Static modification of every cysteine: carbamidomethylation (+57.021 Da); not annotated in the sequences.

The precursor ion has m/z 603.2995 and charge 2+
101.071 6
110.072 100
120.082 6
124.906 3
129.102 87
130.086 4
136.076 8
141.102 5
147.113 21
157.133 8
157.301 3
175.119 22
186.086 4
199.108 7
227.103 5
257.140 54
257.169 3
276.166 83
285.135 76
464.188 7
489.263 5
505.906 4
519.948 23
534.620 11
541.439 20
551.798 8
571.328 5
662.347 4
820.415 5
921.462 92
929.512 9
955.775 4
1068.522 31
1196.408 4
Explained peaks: y1 +R at 175.119, y2 +T at 276.166, y6 at 662.347, y8 +SA at 820.415, y9 +T at 921.462, y10 +F at 1068.522, b2 +HF at 285.135, a2 at 257.140, imm(H) at 110.072, imm(F) at 120.082
Top candidate: HFTSATVADTR
P(correct): 99%
Modifications: none; Elemental formula: C51H80N16O18; Monoisotopic mass: 1204.5836 Da; Mass error: +0.7 ppm; Bonds covered: 6 of 10; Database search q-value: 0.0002; Source protein: Carbohydrate-binding/sugar hydrolysis domain-containing protein (Tb11.47.0011, Q387B4); Taxon: Trypanosoma brucei; Precursor neutral mass: 1204.584 Da; Residues the ladder does not order: S4-A5, T6-D9

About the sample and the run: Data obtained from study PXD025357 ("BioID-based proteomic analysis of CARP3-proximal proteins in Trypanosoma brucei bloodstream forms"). organism=Trypanosoma brucei. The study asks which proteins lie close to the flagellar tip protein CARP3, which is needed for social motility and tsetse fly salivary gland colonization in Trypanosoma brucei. Conditions of this sample: material: cells; time: bloodstream form. The protease here was trypsin. Note that the instrument was Q Exactive. These are deconvoluted peaks, so an ion of higher charge, the precursor included, can appear at its 1+ m/z.